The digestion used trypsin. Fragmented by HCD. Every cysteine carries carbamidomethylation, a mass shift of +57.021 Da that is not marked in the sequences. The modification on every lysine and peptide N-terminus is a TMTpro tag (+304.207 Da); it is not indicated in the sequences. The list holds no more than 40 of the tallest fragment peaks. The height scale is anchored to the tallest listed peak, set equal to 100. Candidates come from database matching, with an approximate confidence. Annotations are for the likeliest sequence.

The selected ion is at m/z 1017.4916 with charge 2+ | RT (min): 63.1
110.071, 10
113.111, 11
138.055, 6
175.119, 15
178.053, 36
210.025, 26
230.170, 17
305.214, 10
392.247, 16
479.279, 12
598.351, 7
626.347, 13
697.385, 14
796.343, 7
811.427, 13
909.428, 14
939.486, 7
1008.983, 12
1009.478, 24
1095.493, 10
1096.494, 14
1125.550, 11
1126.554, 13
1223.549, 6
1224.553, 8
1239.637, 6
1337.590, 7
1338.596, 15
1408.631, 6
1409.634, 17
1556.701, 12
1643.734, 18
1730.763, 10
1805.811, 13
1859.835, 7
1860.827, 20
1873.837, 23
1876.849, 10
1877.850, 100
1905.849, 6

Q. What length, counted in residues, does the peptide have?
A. Peptide length = 15 residues.

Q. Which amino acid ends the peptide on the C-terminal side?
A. R, arginine.

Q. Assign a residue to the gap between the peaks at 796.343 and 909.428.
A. For a gap of 113.085, the match is leucine or isoleucine (L/I), with residue mass 113.084.

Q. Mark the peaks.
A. 175.119 y1 | 305.214 whole tag | 392.247 b1 | 479.279 b2 | 598.351 a3 | 626.347 b3 | 697.385 b4 | 796.343 y6 | 811.427 b5 | 909.428 y7 | 939.486 b6 | 1008.983 precursor-17^2 | 1009.478 precursor-17^2+i | 1095.493 y9 | 1096.494 y9+i | 1125.550 b8 | 1126.554 b8+i | 1223.549 y10 | 1224.553 y10+i | 1337.590 y11 | 1408.631 y12

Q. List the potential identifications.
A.
1) SSFANQGEICLCTSR (confidence 99%)

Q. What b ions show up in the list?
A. b1, b2, b3, b4, b5, b6 and b8.

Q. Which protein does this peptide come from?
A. 2-aminomuconic semialdehyde dehydrogenase (Aldh8a1, Q8BH00, Mus musculus), residues 278 to 292.